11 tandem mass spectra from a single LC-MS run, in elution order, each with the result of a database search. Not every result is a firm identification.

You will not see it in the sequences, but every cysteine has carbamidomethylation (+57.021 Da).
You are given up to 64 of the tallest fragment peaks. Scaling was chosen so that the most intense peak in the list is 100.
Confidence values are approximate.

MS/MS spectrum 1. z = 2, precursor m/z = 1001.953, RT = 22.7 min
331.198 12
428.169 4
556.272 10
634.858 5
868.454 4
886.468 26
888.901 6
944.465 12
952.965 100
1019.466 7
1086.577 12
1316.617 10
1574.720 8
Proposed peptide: KYS[Phospho]EVDDSLPSGGEKPSK (confidence 85%); another sequence or form (confidence 15%)
Matched peaks: 331.198 y3, 886.468 y9, 1086.577 y11, 1316.617 y13, 868.454 y9-H2O, 888.901 y17-H3PO4^2, 1019.466 b9-H3PO4, 1574.720 b15-H3PO4, 952.965 precursor-H3PO4^2, 556.272 int. PSGGEK

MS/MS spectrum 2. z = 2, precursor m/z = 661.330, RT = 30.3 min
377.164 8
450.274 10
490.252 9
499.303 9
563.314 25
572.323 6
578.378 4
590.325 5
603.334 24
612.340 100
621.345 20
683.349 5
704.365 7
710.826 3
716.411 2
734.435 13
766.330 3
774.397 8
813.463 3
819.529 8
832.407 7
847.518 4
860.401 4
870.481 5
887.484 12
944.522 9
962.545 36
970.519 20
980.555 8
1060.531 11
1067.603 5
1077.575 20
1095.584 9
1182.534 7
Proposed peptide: RPT[Phospho]LGVQLDDK (confidence 99%)
Matched peaks: 377.164 y3, 490.252 y4, 774.397 y7, 887.484 y8, 832.407 b7, 1060.531 b9, 970.519 y9-H3PO4, 450.274 b4-H3PO4, 734.435 b7-H3PO4, 847.518 b8-H3PO4, 962.545 b9-H3PO4, 1077.575 b10-H3PO4, 612.340 precursor-H3PO4^2

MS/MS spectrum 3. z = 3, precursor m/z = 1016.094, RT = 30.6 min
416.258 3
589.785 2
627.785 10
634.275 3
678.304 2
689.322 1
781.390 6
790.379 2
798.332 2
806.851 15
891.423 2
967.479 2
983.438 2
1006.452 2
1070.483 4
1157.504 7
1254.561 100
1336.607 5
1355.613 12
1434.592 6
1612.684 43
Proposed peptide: MKS[Phospho]SSSVTTSETQPCTPSSSDYSDLQR (confidence 15%); MKSS[Phospho]SSVTTSETQPCTPSSSDYSDLQR (confidence 15%); MKSSS[Phospho]SVTTSETQPCTPSSSDYSDLQR (confidence 15%); MKSSSS[Phospho]VTTSETQPCTPSSSDYSDLQR (confidence 15%); another sequence or form (confidence 40%)
Matched peaks for the first candidate: 416.258 y3, 781.390 y6, 983.438 y8, 1070.483 y9, 1157.504 y10, 1254.561 y11, 627.785 y11^2, 1355.613 y12, 678.304 y12^2, 1612.684 y14, 806.851 y14^2, 1434.592 b13, 798.332 y14-NH3^2, 689.322 b7-H3PO4, 790.379 b8-H3PO4, 891.423 b9-H3PO4, 1336.607 b13-H3PO4

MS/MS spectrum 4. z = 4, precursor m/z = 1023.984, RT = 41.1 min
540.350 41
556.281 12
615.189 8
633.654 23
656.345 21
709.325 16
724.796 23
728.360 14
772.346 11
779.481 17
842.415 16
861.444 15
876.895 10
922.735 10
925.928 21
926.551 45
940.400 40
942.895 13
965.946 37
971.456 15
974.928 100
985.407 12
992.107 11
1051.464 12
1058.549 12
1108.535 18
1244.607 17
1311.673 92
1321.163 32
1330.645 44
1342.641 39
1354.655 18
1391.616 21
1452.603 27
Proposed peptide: KLNLAPAATTSNEPSGNNPPTHLSLDPTNAENTASQS[Phospho]PR (confidence 45%); KLNLAPAATTSNEPSGNNPPTHLSLDPTNAENTAS[Phospho]QSPR (confidence 15%); another sequence or form (confidence 40%)
Matched peaks for the first candidate: 940.400 y8, 1452.603 y13, 1391.616 y26^2, 540.350 b5, 779.481 b8, 1311.673 b13, 656.345 b13^2, 1321.163 b26^2, 556.281 y5-H3PO4, 728.360 y7-H3PO4, 842.415 y8-H3PO4, 971.456 y9-H3PO4, 1051.464 y19-NH3^2, 1342.641 y26-H3PO4^2

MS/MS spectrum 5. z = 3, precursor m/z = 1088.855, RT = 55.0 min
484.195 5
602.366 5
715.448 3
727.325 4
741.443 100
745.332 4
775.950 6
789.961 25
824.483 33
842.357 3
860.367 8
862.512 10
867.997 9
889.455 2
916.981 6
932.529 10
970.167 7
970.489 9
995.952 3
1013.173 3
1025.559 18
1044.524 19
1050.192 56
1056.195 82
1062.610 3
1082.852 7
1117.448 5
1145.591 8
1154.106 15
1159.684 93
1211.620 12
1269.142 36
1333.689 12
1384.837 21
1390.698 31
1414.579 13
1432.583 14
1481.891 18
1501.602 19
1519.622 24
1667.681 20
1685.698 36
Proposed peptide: EEKDKDDQEWESPS[Phospho]PPKPTVFISGVIAR (confidence 99%)
Matched peaks: 602.366 y6, 715.448 y7, 862.512 y8, 1062.610 y10, 1159.684 y11, 1384.837 y13, 1481.891 y14, 741.443 y14^2, 916.981 y17^2, 745.332 b6, 860.367 b7, 1117.448 b9, 1432.583 b11, 1519.622 b12, 775.950 y15-H3PO4^2, 824.483 y16-H3PO4^2, 867.997 y17-H3PO4^2, 932.529 y18-H3PO4^2, 1025.559 y19-H3PO4^2, 1154.106 y21-H3PO4^2, 1211.620 y22-H3PO4^2, 1269.142 y23-H3PO4^2, 1390.698 y25-H3PO4^2, 484.195 b4-H2O, 727.325 b6-H2O, 842.357 b7-H2O, 1414.579 b11-H2O, 1501.602 b12-H2O, 1685.698 b14-H3PO4, 1056.195 precursor-H3PO4^3, 1082.852 precursor-H2O^3

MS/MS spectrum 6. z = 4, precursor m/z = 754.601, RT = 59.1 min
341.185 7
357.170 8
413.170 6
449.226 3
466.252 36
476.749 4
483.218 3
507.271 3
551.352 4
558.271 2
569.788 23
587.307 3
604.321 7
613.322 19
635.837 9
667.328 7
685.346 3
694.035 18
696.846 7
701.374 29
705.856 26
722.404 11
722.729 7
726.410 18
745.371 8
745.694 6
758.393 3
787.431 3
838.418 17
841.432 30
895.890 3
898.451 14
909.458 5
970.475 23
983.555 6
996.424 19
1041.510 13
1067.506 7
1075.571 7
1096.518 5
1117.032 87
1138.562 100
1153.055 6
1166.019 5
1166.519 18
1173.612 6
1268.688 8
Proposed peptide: GSALGDLAPSRPPSFS[Phospho]PCPAEDLFPGHR (confidence 70%); GSALGDLAPSRPPS[Phospho]FSPCPAEDLFPGHR (confidence 10%); GSALGDLAPS[Phospho]RPPSFSPCPAEDLFPGHR (confidence 10%)
Matched peaks for the first candidate: 466.252 y4, 613.322 y5, 726.410 y6, 841.432 y7, 970.475 y8, 1041.510 y9, 1138.562 y10, 569.788 y10^2, 1166.019 y20^2, 685.346 b8, 449.226 y4-NH3, 1117.032 y20-H3PO4^2, 483.218 b6-H2O, 1096.518 b22-H3PO4^2, 1153.055 b23-H3PO4^2, 413.170 int. PAED

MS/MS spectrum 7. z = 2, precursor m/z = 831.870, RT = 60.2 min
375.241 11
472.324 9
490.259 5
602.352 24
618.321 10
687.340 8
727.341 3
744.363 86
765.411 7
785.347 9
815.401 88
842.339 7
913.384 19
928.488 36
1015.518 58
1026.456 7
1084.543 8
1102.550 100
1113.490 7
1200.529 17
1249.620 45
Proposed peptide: DSLFSSLAGS[Phospho]QDLSR (confidence 98%)
Matched peaks: 375.241 y3, 490.259 y4, 618.321 y5, 842.339 y7, 913.384 y8, 1026.456 y9, 1113.490 y10, 1200.529 y11, 687.340 y6-H3PO4, 744.363 y7-H3PO4, 815.401 y8-H3PO4, 928.488 y9-H3PO4, 1015.518 y10-H3PO4, 1102.550 y11-H3PO4, 1249.620 y12-H3PO4

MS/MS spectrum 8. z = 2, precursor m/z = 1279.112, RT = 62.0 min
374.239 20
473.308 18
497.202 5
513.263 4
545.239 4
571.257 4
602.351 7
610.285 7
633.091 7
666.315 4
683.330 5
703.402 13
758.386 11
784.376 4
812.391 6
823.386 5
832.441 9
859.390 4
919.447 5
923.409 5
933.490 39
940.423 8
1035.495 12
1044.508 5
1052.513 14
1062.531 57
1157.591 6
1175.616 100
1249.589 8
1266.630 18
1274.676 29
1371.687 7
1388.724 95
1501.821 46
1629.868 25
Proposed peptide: LTQTS[Phospho]STEQLNVLETETEVLNK (confidence 30%); LTQTSS[Phospho]TEQLNVLETETEVLNK (confidence 20%); LTQT[Phospho]SSTEQLNVLETETEVLNK (confidence 15%); LT[Phospho]QTSSTEQLNVLETETEVLNK (confidence 15%)
Matched peaks for the first candidate: 374.239 y3, 473.308 y4, 602.351 y5, 703.402 y6, 832.441 y7, 933.490 y8, 1062.531 y9, 1175.616 y10, 1274.676 y11, 1388.724 y12, 1501.821 y13, 1629.868 y14, 513.263 b5-H3PO4

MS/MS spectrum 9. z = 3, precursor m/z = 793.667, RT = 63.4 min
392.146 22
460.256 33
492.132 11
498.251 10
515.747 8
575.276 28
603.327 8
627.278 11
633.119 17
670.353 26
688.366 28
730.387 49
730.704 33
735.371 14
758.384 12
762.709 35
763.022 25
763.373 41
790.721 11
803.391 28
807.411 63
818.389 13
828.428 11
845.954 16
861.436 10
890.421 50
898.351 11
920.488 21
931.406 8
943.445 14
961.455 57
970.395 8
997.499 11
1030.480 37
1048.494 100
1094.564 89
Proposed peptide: S[Phospho]QSSSLLDMGNMSASDLDVADR (confidence 25%); SQSSS[Phospho]LLDMGNMSASDLDVADR (confidence 20%); SQSS[Phospho]SLLDMGNMSASDLDVADR (confidence 15%); SQS[Phospho]SSLLDMGNMSASDLDVADR (confidence 15%); another sequence or form (confidence 25%)
Matched peaks for the first candidate: 460.256 y4, 575.276 y5, 688.366 y6, 803.391 y7, 890.421 y8, 961.455 y9, 1048.494 y10, 898.351 b8, 670.353 y6-H2O, 943.445 y9-H2O, 1030.480 y10-H2O, 515.747 y10-H2O^2, 931.406 b9-H3PO4

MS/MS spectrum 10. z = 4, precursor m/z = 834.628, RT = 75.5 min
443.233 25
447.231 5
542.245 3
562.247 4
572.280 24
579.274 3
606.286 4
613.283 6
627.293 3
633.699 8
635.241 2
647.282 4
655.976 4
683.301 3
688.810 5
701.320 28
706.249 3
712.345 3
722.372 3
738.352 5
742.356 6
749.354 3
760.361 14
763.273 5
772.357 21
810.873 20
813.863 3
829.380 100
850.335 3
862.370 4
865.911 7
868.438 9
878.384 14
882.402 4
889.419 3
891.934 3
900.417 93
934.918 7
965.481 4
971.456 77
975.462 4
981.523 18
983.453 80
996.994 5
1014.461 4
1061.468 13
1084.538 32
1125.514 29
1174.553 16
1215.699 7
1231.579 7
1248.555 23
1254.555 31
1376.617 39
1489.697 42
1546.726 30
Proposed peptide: DSLGDFIEHYAQLGPSS[Phospho]PEQLAAGAEEGGGPR (confidence 80%); DSLGDFIEHYAQLGPS[Phospho]SPEQLAAGAEEGGGPR (confidence 10%)
Matched peaks for the first candidate: 443.233 y5, 572.280 y6, 701.320 y7, 772.357 y8, 829.380 y9, 900.417 y10, 971.456 y11, 1084.538 y12, 1014.461 b9, 1248.555 b11, 1376.617 b12, 688.810 b12^2, 1489.697 b13, 1546.726 b14, 865.911 b16^2, 882.402 y10-H2O, 706.249 int. PSS[Phospho]PEQ

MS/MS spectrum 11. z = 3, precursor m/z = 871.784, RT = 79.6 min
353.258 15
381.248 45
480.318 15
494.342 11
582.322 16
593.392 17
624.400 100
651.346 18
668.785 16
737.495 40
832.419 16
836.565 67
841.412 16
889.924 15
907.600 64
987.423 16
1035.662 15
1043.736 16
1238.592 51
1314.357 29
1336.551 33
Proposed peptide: KEGPVAS[Phospho]PPFMDLEQAVLPAVIPK (confidence 90%)
Matched peaks: 624.400 y6, 737.495 y7, 836.565 y8, 907.600 y9, 1035.662 y10, 582.322 b6, 1336.551 b12, 668.785 b12^2, 651.346 b7-H3PO4, 1238.592 b12-H3PO4, 381.248 int. AVLP

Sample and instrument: Sample origin: Homo sapiens. Conditions of this sample: strain: MV4-11; material: acute myeloid leukaemia cell line cells; health: acute myeloid leukaemia; extract: phosphopeptide enrichment (TiO2). Proteolysis was carried out with trypsin. Measurements were performed with Q Exactive as the instrument.